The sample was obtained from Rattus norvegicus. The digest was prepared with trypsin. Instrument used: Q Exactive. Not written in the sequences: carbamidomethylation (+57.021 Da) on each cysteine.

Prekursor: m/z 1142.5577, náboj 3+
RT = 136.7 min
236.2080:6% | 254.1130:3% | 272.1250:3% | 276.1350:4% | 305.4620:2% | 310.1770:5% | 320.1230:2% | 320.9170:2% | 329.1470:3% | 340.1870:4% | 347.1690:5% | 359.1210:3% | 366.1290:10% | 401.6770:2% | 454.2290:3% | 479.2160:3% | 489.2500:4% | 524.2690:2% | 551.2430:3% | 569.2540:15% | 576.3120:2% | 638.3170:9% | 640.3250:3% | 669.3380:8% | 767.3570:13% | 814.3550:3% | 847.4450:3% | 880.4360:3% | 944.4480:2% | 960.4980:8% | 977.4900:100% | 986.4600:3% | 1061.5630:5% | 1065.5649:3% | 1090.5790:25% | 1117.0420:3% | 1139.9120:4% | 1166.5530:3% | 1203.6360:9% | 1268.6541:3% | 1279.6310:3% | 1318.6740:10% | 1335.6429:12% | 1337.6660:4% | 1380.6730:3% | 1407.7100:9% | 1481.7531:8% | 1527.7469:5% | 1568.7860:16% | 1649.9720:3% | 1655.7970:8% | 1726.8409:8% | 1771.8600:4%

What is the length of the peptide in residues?
A total of 30 residues.

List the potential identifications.
1) GFDPSSPVLHELTFQAMSYDLLPIENDVYK | 99%

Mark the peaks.
* 310.1770 = y2
* 524.2690 = y4
* 638.3170 = y5
* 767.3570 = y6
* 880.4360 = y7
* 977.4900 = y8
* 489.2500 = y8 2+
* 1090.5790 = y9
* 1318.6740 = y11
* 1481.7531 = y12
* 1568.7860 = y13
* 320.1230 = b3
* 1166.5530 = b11
* 1279.6310 = b12
* 640.3250 = b12 2+
* 1380.6730 = b13
* 1527.7469 = b14
* 1655.7970 = b15
* 1726.8409 = b16
* 254.1130 = internal PSS-H2O
* 272.1250 = internal PSS
* 276.1350 = internal FQ
* 329.1470 = internal NDV
* 340.1870 = internal PIE
* 347.1690 = internal FQA
* 359.1210 = internal END
* 366.1290 = internal SYD
* 454.2290 = internal PIEN
* 479.2160 = internal SYDL
* 569.2540 = internal PIEND
* 576.3120 = internal PVLHE

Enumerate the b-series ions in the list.
b3, b11, b12, b13, b14, b15 and b16.

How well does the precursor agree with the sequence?
Referenced to the computed m/z of 1142.5585, the error is -0.7 ppm.